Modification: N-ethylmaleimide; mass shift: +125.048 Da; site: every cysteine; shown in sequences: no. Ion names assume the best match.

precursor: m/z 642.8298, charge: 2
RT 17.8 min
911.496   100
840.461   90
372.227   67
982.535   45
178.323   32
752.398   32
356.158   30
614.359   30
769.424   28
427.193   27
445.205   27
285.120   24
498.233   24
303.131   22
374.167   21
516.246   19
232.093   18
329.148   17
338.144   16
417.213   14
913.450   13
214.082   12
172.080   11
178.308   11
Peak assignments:
372.227  y4
769.424  y8
840.461  y9
911.496  y10
982.535  y11
232.093  b3
303.131  b4
374.167  b5
445.205  b6
516.246  b7
913.450  b11
752.398  y8-NH3
214.082  b3-H2O
285.120  b4-H2O
356.158  b5-H2O
427.193  b6-H2O
498.233  b7-H2O
417.213  a6
Hits:
- SGSAAAAQPATPGAK (confidence 0.90)
Theoretical neutral mass: 1283.6470 Da; Explained intensity: 84%; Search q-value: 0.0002; Source protein: BY PROTMAP: gi|472584451|gb|EMS22045.1| protein of UPF0121 family [Rhodosporidium toruloides NP11] gi|647395210|emb|CDR36458.1| RHTO0S02e02454g1_1 [Rhodosporidium toruloides] (FGENESH: predicted gene_17.156, A0A0K3CRU5); Species: Rhodotorula toruloides; Neutral mass: 1283.645 Da; Stretches of unproven order: S1-S3, Q8-T11, P12-K15

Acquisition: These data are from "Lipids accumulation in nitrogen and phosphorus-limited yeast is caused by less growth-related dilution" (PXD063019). The study's record names Yarrowia lipolytica and Rhodotorula toruloides. Sample details: strain: IFO0880; material: cells; method: label-free data-dependent acquisition, Orbitrap Fusion Lumos. The protease here was trypsin. These are HCD spectra.